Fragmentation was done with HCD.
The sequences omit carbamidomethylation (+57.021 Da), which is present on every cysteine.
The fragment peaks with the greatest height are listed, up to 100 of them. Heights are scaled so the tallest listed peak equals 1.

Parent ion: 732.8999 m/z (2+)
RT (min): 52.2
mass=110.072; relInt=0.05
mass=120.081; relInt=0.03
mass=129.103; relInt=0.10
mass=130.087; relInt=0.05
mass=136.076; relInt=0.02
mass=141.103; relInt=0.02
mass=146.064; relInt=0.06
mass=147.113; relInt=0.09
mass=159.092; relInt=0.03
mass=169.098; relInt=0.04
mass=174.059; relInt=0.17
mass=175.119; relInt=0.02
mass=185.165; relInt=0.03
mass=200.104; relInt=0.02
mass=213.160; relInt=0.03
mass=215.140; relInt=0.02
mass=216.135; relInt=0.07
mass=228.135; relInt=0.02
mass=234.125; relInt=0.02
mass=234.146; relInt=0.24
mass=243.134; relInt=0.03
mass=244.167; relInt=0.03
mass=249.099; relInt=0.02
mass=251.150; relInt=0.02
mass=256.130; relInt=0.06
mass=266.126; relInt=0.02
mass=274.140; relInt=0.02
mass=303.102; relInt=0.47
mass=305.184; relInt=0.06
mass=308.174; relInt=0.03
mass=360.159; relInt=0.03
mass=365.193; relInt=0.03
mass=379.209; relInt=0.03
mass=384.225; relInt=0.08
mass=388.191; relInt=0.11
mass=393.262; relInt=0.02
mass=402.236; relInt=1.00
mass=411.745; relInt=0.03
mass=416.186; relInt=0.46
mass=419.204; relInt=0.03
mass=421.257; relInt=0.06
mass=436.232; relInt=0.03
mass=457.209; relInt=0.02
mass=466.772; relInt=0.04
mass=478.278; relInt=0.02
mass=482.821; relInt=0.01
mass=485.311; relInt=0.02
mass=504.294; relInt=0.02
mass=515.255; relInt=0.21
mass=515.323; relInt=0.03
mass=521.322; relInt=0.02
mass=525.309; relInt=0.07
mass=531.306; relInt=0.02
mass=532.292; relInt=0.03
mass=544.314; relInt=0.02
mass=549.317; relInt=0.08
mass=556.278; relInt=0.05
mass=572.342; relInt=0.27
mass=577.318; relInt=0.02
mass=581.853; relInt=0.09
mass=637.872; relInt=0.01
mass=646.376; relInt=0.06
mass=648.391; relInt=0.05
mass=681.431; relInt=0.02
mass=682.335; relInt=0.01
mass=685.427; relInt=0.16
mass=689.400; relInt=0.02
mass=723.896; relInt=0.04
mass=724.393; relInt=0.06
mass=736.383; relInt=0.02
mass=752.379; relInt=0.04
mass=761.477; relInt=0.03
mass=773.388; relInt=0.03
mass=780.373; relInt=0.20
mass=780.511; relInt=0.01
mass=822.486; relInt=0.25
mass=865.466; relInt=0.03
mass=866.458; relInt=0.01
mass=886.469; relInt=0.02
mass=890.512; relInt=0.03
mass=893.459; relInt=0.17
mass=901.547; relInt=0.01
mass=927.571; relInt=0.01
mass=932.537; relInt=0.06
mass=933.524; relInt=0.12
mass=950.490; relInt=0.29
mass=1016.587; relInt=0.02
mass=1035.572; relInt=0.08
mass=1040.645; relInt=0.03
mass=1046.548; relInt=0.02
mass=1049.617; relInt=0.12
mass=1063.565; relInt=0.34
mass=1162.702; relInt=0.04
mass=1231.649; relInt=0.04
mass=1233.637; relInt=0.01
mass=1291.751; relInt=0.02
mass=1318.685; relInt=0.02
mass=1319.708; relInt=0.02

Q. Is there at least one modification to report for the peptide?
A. Yes. On the peptide: acetylation on the N-terminus.

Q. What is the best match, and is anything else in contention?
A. (+42.01)-MELVQHIGIPASK (99%)

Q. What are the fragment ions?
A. 147.113 = y1, 234.146 = y2, 305.184 = y3, 402.236 = y4, 515.323 = y5, 572.342 = y6, 685.427 = y7, 822.486 = y8, 411.745 = y8 2+, 1049.617 = y10, 525.309 = y10 2+, 1162.702 = y11, 581.853 = y11 2+, 1291.751 = y12, 646.376 = y12 2+, 174.059 = b1, 303.102 = b2, 416.186 = b3, 515.255 = b4, 780.373 = b6, 893.459 = b7, 1063.565 = b9, 532.292 = b9 2+, 1231.649 = b11, 1318.685 = b12, 129.103 = y1-H2O, 130.087 = y1-NH3, 216.135 = y2-H2O, 384.225 = y4-H2O, 932.537 = y9-H2O, 933.524 = y9-NH3, 466.772 = y9-H2O 2+, 146.064 = a1, 388.191 = a3, 752.379 = a6, 865.466 = a7, 1035.572 = a9, 723.896 = prec-H2O 2+, 724.393 = prec-NH3 2+, 141.103 = int(PA-CO), 169.098 = int(PA), 185.165 = int(LV-CO), 213.160 = int(LV), 215.140 = int(EL-CO), 228.135 = int(VQ), 243.134 = int(EL), 251.150 = int(HI), 256.130 = int(PAS), 266.126 = int(QH), 308.174 = int(HIG), 365.193 = int(VQH), 379.209 = int(QHI), 421.257 = int(HIGI), 436.232 = int(QHIG), 478.278 = int(LVQH), 110.072 = immonium H

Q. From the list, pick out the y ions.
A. y1, y2, y3, y4, y5, y6, y7, y8, y10, y11 and y12.